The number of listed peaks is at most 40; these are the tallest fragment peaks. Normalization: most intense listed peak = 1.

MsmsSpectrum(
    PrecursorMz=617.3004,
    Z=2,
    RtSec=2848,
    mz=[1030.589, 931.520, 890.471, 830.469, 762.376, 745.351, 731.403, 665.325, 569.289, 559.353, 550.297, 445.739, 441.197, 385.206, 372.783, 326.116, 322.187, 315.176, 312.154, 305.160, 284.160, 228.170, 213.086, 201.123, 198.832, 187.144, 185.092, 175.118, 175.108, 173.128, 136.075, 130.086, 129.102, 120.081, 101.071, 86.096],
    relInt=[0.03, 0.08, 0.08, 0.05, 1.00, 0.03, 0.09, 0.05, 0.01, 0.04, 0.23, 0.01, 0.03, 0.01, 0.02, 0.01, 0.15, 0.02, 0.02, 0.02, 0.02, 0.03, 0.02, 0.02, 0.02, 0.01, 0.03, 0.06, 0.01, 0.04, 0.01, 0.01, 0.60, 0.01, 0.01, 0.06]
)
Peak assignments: 175.118 [y1], 322.187 [y2], 550.297 [y4], 665.325 [y5], 762.376 [y6], 890.471 [y7], 445.739 [y7++], 305.160 [y2-NH3], 745.351 [y6-NH3], 326.116 [b3-H2O], 173.128 [int TV-CO], 185.092 [int PD-CO], 201.123 [int TV], 213.086 [int PD], 228.170 [int VK], 312.154 [int PDV], 441.197 [int PDVE], 120.081 [F immonium]
Call: C[Pyro-carbamidomethyl]TVKPDVEFR (confidence 70%)

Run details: Taxonomy: Schistosoma mansoni. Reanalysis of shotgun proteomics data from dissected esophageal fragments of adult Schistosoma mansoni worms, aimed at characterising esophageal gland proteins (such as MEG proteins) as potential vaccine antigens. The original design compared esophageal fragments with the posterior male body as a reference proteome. Recorded for this sample: material: esophageal fragment of adult worm; time: adult, 45 days after mouse infection. The digestion used trypsin. Spectra from Q Exactive HF.